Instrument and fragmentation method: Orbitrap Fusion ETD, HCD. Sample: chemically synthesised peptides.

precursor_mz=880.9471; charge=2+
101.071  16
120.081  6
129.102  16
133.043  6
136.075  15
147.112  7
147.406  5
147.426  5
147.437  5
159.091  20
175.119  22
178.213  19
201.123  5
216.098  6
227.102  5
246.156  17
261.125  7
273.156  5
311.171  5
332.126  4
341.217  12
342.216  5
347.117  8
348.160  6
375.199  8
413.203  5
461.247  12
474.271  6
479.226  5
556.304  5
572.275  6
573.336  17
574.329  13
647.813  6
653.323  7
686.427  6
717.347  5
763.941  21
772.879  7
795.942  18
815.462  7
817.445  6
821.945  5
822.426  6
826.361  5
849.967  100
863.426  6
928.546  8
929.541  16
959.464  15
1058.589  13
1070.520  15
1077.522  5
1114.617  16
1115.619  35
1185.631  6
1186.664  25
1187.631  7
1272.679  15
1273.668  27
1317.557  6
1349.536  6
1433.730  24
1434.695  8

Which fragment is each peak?
175.12  y1
246.16  y2
375.20  y3
474.27  y4
573.34  y5
686.43  y6
815.46  y7
928.55  y8
1114.62  y10
1272.68  y12
201.12  b2
556.30  y5-17
311.17  b3-18
101.07  imm(Q)
133.04  imm(C(cam))

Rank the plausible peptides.
LSQC[Carbamidomethyl]SAGELEIVVEAR
Estimated confidence: very strong

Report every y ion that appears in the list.
y1, y2, y3, y4, y5, y6, y7, y8, y10 and y12.